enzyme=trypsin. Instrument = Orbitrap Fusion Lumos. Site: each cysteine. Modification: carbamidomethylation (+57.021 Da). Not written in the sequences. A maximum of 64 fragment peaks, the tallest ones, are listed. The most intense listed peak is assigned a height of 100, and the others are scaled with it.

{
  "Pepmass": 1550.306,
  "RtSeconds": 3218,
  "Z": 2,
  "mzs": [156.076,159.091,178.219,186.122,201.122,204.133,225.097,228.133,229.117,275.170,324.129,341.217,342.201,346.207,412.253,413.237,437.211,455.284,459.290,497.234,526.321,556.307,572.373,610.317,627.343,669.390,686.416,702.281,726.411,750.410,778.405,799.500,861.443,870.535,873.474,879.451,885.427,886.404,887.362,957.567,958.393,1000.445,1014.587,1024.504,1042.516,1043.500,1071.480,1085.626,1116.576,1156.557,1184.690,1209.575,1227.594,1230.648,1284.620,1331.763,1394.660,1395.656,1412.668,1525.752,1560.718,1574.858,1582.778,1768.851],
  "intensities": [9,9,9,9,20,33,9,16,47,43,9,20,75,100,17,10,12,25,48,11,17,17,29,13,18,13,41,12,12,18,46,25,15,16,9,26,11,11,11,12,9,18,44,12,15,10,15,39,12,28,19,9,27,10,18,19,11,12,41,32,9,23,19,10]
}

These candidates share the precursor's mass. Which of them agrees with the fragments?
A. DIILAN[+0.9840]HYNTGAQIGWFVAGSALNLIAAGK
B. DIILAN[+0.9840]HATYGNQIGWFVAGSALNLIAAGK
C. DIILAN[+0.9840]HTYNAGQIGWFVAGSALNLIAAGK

Candidate C.

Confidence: fairly confident, 95%
Annotated peaks: {"imm(W)": 159.091, "y2-H2O": 186.122, "a2": 201.122, "y2": 204.133, "LN internal": 228.133, "b2": 229.117, "y3": 275.170, "AN[+0.9840]H internal": 324.129, "LNL internal": 341.217, "b3": 342.201, "y4": 346.207, "ALNL internal": 412.253, "ILAN[+0.9840] internal": 413.237, "LAN[+0.9840]H internal": 437.211, "b4": 455.284, "y5": 459.290, "b5": 526.321, "y6": 572.373, "y7-NH3": 669.390, "y7": 686.416, "a7": 750.410, "b7": 778.405, "y8": 799.500, "b8-H2O": 861.443, "y9": 870.535, "b8": 879.451, "y10": 957.567, "y11": 1014.587, "b9-H2O": 1024.504, "b9": 1042.516, "y12": 1085.626, "b10": 1156.557, "y13": 1184.690, "b11-H2O": 1209.575, "b11": 1227.594, "b12": 1284.620, "y14": 1331.763, "b13-H2O": 1394.660, "b13-NH3": 1395.656, "b13": 1412.668, "b14": 1525.752, "y16": 1574.858, "b15": 1582.778, "b16": 1768.851}